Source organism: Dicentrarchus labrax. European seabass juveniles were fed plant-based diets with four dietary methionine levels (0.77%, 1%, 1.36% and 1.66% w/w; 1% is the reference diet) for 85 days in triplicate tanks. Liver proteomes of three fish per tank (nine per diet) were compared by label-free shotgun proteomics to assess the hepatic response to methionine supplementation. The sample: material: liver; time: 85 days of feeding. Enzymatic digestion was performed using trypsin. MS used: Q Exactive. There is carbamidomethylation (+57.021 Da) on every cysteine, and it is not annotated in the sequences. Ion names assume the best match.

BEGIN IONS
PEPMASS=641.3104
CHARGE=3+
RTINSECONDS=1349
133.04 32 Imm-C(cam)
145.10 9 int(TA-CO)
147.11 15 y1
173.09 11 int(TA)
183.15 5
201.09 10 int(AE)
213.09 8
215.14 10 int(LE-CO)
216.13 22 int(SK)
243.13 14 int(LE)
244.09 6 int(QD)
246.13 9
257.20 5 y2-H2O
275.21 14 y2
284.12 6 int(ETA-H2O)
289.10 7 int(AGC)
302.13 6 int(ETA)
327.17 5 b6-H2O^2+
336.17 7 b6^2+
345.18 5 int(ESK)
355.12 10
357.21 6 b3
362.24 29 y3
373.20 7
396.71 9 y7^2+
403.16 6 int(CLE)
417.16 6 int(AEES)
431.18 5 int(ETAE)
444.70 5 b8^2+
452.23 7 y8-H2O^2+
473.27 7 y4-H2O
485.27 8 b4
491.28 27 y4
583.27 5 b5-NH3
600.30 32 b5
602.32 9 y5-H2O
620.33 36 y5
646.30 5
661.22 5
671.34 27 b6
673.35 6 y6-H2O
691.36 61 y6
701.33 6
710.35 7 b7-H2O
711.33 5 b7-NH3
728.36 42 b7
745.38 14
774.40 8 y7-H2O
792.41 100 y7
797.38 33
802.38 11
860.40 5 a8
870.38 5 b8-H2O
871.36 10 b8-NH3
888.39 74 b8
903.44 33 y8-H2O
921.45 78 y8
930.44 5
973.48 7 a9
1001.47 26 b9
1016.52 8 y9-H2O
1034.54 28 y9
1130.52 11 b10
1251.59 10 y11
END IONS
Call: KVEQDAGCLETAEESKK, near certain
Mods: only the fixed ones; Chemical formula: C78H132N22O32S; Calculated monoisotopic mass: 1920.9099 Da; Matched intensity: 89%; From protein: Myosin-9 (LOC127357124, A0A8C4IEE6); Protein positions: 1380-1396; Organism: Dicentrarchus labrax; Neutral mass: 1920.909 Da